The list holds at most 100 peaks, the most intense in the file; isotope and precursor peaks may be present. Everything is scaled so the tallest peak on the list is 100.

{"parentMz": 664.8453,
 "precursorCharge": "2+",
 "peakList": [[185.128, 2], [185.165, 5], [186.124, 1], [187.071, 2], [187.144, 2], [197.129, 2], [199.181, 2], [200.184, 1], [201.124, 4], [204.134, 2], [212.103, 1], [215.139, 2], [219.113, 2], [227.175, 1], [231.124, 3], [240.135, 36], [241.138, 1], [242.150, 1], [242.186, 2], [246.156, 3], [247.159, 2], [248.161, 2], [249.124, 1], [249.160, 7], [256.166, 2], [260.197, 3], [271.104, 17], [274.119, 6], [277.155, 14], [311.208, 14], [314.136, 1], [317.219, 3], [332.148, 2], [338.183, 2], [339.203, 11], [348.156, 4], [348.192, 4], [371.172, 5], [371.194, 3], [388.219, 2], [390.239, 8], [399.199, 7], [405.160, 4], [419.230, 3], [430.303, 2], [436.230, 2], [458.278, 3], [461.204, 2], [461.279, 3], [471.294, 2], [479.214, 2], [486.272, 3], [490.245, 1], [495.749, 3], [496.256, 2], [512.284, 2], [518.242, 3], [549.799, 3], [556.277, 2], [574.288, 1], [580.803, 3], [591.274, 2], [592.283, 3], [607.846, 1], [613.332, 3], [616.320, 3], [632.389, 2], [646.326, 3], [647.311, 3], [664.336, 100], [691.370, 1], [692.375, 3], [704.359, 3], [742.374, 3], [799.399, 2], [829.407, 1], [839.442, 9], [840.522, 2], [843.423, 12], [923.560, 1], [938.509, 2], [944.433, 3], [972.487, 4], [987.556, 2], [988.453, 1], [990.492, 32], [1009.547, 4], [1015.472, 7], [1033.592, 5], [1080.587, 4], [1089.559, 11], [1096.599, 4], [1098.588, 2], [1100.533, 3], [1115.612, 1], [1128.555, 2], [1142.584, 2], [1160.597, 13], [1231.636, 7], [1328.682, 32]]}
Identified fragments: 240.135 [b3], 241.138 [b3 13C], 242.150 [int. AAV], 271.104 [y2], 311.208 [a4], 314.136 [int. TET-H2O], 332.148 [int. TET], 339.203 [b4], 348.192 [int. VFT], 399.199 [y3], 419.230 [int. AVFT], 458.278 [a5], 479.214 [int. FTET], 486.272 [b5], 495.749 [y8^2+], 512.284 [y4], 580.803 [y10^2+], 613.332 [y5], 616.320 [y11^2+], 742.374 [y6], 799.399 [b8-H2O], 843.423 [y7], 972.487 [y8-H2O], 990.492 [y8], 1089.559 [y9], 1142.584 [y10-H2O], 1160.597 [y10], 1231.636 [y11], 1328.682 [p]
First choice: PAAVFTETLKHD (prob. 99%)
Mods: none | Formula: C60H93N15O19 | Error: -0.9 ppm | Matched intensity: 44% | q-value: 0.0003 | Protein match: Large ribosomal subunit protein uL4A (RPL4A, P10664) | Location: 351-362 | Taxon: Saccharomyces cerevisiae | Measured neutral mass: 1327.676 Da | Residues the ladder does not order: H11-D12

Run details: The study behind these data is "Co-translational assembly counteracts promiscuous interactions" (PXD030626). The sample was obtained from Saccharomyces cerevisiae. Recorded for this sample: material: affinity pull-down eluate. The protease here was trypsin. The peptides were measured on Orbitrap Fusion Lumos. Note that fragments of known charge are reported as if singly charged.